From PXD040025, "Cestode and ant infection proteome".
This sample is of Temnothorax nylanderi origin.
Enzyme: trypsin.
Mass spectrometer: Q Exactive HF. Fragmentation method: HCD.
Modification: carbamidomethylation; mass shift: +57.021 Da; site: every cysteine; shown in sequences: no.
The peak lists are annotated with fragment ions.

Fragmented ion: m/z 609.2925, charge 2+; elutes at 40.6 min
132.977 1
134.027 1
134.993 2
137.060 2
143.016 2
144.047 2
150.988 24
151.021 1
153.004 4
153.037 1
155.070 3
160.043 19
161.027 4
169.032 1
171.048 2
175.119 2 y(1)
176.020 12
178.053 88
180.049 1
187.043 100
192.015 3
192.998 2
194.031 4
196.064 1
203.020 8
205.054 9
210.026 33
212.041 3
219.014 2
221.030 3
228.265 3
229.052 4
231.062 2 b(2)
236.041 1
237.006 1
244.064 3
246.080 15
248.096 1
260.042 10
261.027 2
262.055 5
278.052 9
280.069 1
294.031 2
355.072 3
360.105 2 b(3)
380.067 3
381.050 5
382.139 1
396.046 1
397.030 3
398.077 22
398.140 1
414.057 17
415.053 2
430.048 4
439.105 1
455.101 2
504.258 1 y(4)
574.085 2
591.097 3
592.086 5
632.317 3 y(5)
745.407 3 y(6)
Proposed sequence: DDELIQTNNR - 0.90
PTMs: none
Monoisotopic mass: 1216.5684 Da
Precursor error: +1.7 ppm
Intensity explained: 3%
Bonds covered: 6 of 9
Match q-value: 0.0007